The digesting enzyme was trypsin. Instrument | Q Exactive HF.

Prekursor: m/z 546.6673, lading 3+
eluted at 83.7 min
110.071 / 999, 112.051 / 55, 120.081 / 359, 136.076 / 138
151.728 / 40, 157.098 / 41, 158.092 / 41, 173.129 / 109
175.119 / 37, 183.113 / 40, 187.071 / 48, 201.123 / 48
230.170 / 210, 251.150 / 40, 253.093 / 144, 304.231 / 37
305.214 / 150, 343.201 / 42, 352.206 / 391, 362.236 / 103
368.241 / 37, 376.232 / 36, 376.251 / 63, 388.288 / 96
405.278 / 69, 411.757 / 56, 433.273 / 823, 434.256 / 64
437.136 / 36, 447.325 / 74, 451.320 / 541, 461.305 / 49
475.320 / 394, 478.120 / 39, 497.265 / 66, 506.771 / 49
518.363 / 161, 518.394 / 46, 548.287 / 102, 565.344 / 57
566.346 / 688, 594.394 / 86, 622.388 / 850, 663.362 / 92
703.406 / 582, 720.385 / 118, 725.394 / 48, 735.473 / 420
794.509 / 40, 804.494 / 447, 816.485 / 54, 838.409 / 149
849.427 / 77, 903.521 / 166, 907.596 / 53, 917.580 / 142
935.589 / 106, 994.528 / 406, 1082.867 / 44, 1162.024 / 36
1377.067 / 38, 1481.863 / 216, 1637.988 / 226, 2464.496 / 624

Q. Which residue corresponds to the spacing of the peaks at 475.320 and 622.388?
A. It works out to 147.068, which fits phenylalanine (F) (residue mass 147.068).

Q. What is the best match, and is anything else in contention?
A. [+304.2071]-GLFISIHDK[+304.2071]
Confidence: 0.99
Close rivals: nothing close

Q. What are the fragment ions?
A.
- imm. H, 110.071
- imm. F, 120.081
- IS-CO internal, 173.129
- IS-H2O internal, 183.113
- IS internal, 201.123
- IH internal, 251.150
- HD internal, 253.093
- tag ion, 305.214
- y3-H2O++, 343.201
- y3++, 352.206
- b1+, 362.236
- a2+, 447.325
- y1+, 451.320
- b2+, 475.320
- y2+, 566.346
- a3+, 594.394
- b3+, 622.388
- y3+, 703.406
- b4+, 735.473
- b5-H2O+, 804.494
- y4+, 816.485
- y5+, 903.521
- a6+, 907.596
- b6-H2O+, 917.580
- b6+, 935.589
- prec+, 1637.988

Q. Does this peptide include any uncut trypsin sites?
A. No missed cleavages.

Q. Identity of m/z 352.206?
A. m/z 352.206 is identified as y3++, representing the last 3 residues (HDK), charge 2+.

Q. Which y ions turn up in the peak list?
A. y1, y2, y3, y4 and y5.